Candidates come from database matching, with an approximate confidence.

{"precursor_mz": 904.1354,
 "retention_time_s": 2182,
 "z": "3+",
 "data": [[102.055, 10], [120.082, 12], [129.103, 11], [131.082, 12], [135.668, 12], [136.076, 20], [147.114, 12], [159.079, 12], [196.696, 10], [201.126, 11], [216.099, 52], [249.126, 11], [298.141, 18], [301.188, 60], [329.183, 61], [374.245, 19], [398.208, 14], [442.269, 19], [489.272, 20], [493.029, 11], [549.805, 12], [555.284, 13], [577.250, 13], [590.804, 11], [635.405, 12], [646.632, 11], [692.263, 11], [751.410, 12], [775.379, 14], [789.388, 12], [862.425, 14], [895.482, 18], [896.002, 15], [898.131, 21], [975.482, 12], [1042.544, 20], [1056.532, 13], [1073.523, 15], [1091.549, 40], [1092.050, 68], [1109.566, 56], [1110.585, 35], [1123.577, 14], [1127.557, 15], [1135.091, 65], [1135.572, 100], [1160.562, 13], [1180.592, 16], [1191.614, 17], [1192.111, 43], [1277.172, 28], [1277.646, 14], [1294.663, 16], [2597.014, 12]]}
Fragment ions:
ion	m/z
y1 +K	147.114
y3 +QV	374.245
y4 +D	489.272
y6 +YV	751.410
y9 +PFN	1109.566
y9²⁺	555.284
y10 +A	1180.592
y10²⁺	590.804
y11 +N	1294.663
y19²⁺	1091.549
y20²⁺ +S	1135.091
y21²⁺ +I	1191.614
b2 +SA	159.079
b3 +G	216.099
b4 +L	329.183
b5 +I	442.269
y1-H2O	129.103
y11-NH3	1277.646
b11-H2O	1042.544
b22-NH3²⁺	1160.562
a2	131.082
a4	301.188
parent-H2O³⁺	898.131
PAE internal	298.141
imm(E)	102.055
imm(F)	120.082
imm(Y)	136.076
y19²⁺ 13C	1092.050
y21²⁺ 13C	1192.111
Candidate sequences:
1) SAGLISPAEYAKDLNAPFNYVDQVK (0.99)
Modified residues: none | Monoisotopic mass: 2709.3650 Da | Error: +7.1 ppm | Bonds covered: 12 of 24 | Protein match: Penicillin-binding protein 1A (DEACI_2858, A0A8S0Y3L3) | Protein positions: 248-272

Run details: Species: Acididesulfobacillus acetoxydans. Sample conditions: strain: DSM 29876; material: cells; medium: anoxic basal medium with glycerol and yeast extract; time: mid-exponential phase; treatment: nitrate as electron acceptor (20 mM nitrate). The sample was digested using trypsin. Acquired on Orbitrap Exploris 480 with HCD.